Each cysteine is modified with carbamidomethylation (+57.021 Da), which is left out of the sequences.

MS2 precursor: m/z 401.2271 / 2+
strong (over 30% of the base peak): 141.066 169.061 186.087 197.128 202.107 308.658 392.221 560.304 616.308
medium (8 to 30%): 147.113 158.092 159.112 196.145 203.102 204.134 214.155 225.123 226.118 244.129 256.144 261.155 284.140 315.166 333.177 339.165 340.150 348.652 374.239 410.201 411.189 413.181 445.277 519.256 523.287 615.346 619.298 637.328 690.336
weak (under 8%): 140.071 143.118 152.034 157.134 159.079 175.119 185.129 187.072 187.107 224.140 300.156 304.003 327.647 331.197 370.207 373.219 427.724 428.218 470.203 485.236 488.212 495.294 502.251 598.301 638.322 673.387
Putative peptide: QLDALNK
Match probability: 65%
Close rivals: QLDAINK (confidence 35%)
Leucine and isoleucine cannot be told apart here.
Neutral mass: 800.440 Da
Annotated peaks (best match): y1 +K 147.113, y2 +N 261.155, y3 +L 374.239, y4 +A 445.277, y5 +D 560.304, y6 +L 673.387, b4 428.218, y2-NH3 244.129, b2-H2O 224.140, b2-NH3 225.123, b3-H2O 339.165, b3-NH3 340.150, b4-H2O 410.201, b4-NH3 411.189, b5-H2O 523.287, b6-H2O 637.328, a2 214.155, precursor-H2O^2 392.221, LDA internal 300.156

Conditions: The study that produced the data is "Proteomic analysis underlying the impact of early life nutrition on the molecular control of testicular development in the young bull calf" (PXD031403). Organism of origin: Bos taurus. Conditions of this sample: material: testes parenchyma. Digestion: trypsin. Tandem mass spectra were obtained on Q Exactive by means of HCD fragmentation.